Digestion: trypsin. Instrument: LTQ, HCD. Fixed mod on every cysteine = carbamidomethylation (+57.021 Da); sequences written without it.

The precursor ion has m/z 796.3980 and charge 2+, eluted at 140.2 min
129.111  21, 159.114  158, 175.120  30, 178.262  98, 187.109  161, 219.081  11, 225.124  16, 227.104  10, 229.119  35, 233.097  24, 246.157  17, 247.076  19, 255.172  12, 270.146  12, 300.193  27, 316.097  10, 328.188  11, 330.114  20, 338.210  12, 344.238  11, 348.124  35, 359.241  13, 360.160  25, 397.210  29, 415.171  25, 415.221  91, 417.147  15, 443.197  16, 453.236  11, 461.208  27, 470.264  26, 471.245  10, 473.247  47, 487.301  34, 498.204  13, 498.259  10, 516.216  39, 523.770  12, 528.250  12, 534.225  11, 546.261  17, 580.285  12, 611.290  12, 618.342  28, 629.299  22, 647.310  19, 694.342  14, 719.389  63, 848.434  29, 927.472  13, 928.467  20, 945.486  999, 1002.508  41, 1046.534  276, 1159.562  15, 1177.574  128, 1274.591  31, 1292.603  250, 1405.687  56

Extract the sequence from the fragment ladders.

The precursor ion (m/z 796.3980, charge 2+) has a neutral mass of 1590.781 Da.

y ladder from the C-terminus, baseline water + proton = 19.018:
y1 175.120: +156.102 = R
y2 246.157: +71.037 = A
y3 359.241: +113.084 = L/I
y 487.301: +128.060 = possibly Q, or A + G (order not shown)
y 618.342: +131.041 = M
y 719.389: +101.047 = T
y 848.434: +129.045 = E
y 945.486: +97.052 = P
y 1046.534: +101.048 = T
y 1177.574: +131.040 = M
y 1292.603: +115.029 = D
y 1405.687: +113.084 = L/I
Difference between MH+ and the last y ion: 186.10 = possibly S + V (order not shown)

b ladder (N-terminus first), start = proton (1.007):
b2 187.109: +186.102 = possibly S + V (order not shown)
b3 300.193: +113.084 = L/I
b4 415.221: +115.028 = D
b5 546.261: +131.040 = M
b6 647.310: +101.049 = T

These steps get as far as {186.102}LDMTPETM{128.060}LAR, leaving the gaps open. Each L may be isoleucine.

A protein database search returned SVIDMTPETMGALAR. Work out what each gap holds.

SV weighs 186.100, for the gap of 186.102.
GA weighs 128.059, for the gap of 128.060.
Whole peptide: calculated 1590.775 Da, measured 1590.781.

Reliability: 0.99
Labelled peaks: 159.114 [a2] | 175.120 [y1] | 187.109 [b2] | 219.081 [int DM-CO] | 227.104 [int PE] | 229.119 [int ID] | 233.097 [int MT] | 246.157 [y2] | 247.076 [int DM] | 300.193 [b3] | 328.188 [int VID] | 330.114 [int DMT-H2O] | 348.124 [int DMT] | 359.241 [y3] | 360.160 [int IDM] | 397.210 [b4-H2O] | 415.221 [b4] | 461.208 [int IDMT] | 473.247 [y9++] | 487.301 [y5] | 516.216 [int PETMG] | 523.770 [y10++] | 528.250 [b5-H2O] | 546.261 [b5] | 580.285 [y11-H2O++] | 618.342 [y6] | 629.299 [b6-H2O] | 647.310 [b6] | 694.342 [y13-H2O++] | 719.389 [y7] | 848.434 [y8] | 927.472 [y9-H2O] | 928.467 [y9-NH3] | 945.486 [y9] | 1046.534 [y10] | 1159.562 [y11-H2O] | 1177.574 [y11] | 1274.591 [y12-H2O] | 1292.603 [y12] | 1405.687 [y13]